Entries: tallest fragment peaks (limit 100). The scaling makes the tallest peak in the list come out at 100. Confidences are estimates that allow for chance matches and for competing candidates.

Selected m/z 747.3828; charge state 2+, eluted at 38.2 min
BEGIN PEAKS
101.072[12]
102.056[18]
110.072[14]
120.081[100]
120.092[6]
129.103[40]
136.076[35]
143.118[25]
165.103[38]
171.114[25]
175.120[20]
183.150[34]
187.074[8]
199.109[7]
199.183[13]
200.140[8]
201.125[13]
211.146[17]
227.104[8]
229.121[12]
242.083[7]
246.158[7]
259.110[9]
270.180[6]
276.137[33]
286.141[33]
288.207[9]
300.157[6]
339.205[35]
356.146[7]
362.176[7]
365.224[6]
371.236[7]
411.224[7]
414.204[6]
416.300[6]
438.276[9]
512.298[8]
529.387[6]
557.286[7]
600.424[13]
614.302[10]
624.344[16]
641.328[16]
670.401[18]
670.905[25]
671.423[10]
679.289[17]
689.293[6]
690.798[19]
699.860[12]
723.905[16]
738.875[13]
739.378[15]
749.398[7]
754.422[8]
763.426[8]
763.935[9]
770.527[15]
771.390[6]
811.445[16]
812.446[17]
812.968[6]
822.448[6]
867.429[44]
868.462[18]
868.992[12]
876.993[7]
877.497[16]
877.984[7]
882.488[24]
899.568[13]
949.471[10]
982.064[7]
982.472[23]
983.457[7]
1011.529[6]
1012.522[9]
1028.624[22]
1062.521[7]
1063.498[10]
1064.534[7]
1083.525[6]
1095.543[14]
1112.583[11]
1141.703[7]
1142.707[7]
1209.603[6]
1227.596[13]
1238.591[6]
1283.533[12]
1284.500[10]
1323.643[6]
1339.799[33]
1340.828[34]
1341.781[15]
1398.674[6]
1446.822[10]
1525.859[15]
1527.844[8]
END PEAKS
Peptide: VADLLDPEEFAFK - 0.99
Modifications: none | Elemental formula: C70H104N14O22 | Cleavages seen: 8 of 12 | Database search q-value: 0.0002
Labelled peaks: 102.056 immonium E, 120.081 immonium F, 129.103 y1-H2O+, 143.118 a2+, 171.114 b2+, 286.141 b3+, 300.157 int. ADL, 356.146 int. PEE, 365.224 y3+, 512.298 b5+, 641.328 y5+, 738.875 p-NH3++, 739.378 p-NH3++ iso1, 867.429 y7+, 982.472 b9+, 1095.543 y9+, 1323.643 y11+
Probable second peptide in the scan: KYLEDLGENYDFVAVDTEAGLEHISR, 4+, precursor 746.62. Ions: 175.120 y1+, 754.422 y6+, 811.445 y7+, 882.488 y8+, 1011.529 y9+, 1227.596 y11+

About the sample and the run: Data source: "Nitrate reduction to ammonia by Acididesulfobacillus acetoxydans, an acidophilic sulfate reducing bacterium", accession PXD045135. The sample originates from Acididesulfobacillus acetoxydans. Sample details: strain: DSM 29876; material: cells; medium: anoxic basal medium with glycerol and yeast extract; time: mid-exponential phase; treatment: nitrate as electron acceptor (20 mM nitrate). The proteins were cleaved with trypsin. For these measurements the instrument was Orbitrap Exploris 480 and fragmentation was done by HCD.